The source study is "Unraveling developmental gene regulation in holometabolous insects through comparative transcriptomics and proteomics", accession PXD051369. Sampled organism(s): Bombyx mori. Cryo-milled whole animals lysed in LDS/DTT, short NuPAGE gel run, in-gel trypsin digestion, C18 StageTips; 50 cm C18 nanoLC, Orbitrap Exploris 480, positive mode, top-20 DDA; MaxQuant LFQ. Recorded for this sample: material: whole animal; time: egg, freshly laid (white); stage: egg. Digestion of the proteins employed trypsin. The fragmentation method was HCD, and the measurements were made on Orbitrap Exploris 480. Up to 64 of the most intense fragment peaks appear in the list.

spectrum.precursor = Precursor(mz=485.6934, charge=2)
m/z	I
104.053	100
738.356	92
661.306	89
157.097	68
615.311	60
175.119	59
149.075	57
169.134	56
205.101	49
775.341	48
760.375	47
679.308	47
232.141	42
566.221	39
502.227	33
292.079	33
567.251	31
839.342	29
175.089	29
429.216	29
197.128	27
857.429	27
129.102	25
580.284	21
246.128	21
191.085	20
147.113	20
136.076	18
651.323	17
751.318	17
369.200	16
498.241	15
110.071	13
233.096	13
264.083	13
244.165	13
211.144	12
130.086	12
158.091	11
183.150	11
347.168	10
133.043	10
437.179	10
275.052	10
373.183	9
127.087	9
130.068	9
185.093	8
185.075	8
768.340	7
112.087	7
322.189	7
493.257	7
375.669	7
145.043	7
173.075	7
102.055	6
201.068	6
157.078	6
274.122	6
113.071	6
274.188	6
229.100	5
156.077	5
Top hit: MC[+57.0215]IEM[+15.9949]DR (0.99)
Theoretical neutral mass: 969.3718 Da | Mass error: +0.5 ppm | Cleavages seen: 5 of 6 | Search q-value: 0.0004 | Measured neutral mass: 969.372 Da
Matched peaks:
- imm(E), 102.055
- imm(M), 104.053
- imm(R-NH3), 112.087
- imm(C(cam)), 133.043
- y1-NH3, 158.091
- y1, 175.119
- a2, 264.083
- b2, 292.079
- y3-CH4SO, 373.183
- y3, 437.179
- y4-CH4SO, 502.227
- y4, 566.221
- y5-CH4SO, 615.311
- y5-H2O, 661.306
- y5, 679.308
- y6-CH4SO, 775.341
- y6, 839.342